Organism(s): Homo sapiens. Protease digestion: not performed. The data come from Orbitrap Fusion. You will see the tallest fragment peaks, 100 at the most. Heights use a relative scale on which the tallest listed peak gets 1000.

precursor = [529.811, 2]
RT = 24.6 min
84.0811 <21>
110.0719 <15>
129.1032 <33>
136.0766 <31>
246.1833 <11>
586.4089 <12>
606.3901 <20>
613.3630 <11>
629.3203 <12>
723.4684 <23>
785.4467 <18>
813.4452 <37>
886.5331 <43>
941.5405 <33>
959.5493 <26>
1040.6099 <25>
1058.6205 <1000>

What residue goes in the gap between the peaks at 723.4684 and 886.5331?
Difference 163.0647, in line with tyrosine (Y) (residue mass 163.0633).

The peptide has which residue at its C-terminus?
The residue is valine (V).

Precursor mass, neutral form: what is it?
Multiplying (m/z − 1.00728) by 2 gives a neutral mass of 1057.607 Da.

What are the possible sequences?
ATYHRAIKV
Estimated probability: 99%
Lower-ranked matches: none close

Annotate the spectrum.
imm. K-NH3 at 84.0811 | imm. H at 110.0719 | imm. Y at 136.0766 | y2 at 246.1833 | y5 at 586.4089 | b5 at 629.3203 | y6 at 723.4684 | a7 at 785.4467 | b7 at 813.4452 | y7 at 886.5331 | b8 at 941.5405 | precursor at 1058.6205

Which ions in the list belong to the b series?
b5, b7 and b8.

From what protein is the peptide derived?
Runt-related transcription factor 2 (RUNX2, Q13950), residues 211 to 219; the same sequence is also encoded elsewhere (other genes: 1).

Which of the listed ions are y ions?
y2, y5, y6 and y7.

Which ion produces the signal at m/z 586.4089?
The ion observed at m/z 586.4089 is y5. It represents the last 5 residues (RAIKV), charge 1+.